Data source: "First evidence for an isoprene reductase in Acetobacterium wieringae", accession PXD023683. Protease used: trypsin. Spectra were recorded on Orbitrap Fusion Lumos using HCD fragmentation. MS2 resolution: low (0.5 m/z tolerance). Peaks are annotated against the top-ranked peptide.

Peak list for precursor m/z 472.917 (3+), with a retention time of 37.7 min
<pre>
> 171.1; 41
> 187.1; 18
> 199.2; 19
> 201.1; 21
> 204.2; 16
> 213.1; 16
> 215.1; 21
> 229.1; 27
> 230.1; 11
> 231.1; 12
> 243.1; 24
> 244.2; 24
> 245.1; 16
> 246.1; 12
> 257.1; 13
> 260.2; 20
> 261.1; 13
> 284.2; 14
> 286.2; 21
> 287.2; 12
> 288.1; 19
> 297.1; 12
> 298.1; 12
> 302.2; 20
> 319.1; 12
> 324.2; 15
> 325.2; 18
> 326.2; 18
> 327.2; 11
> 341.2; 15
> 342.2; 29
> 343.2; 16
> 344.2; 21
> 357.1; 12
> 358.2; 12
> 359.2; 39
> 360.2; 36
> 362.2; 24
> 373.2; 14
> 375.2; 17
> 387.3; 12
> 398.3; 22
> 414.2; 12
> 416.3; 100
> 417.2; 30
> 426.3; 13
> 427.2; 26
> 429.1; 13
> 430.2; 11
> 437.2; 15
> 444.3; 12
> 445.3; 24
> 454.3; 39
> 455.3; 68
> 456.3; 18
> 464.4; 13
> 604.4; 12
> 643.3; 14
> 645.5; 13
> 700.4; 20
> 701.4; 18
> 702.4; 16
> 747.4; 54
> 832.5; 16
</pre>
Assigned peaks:
  204.2 y2 +GK
  319.1 y3 +N[Deamidated]
  416.3 y4 +P
  643.3 y7 +GGI
  700.4 y8 +G
  243.1 b2 +EI
  342.2 b3 +V
  604.4 b5 +FD
  359.2 b6++ +I
  324.2 b3-H2O
  215.1 a2
  417.2 y4 iso1
Proposed peptides:
  EIVFDIGGGIPN[Deamidated]GK 0.98
Calculated mass: 1415.7296 Da
Share of listed intensity explained: 25%
Bond coverage: 8 of 13
Precursor neutral mass: 1415.729 Da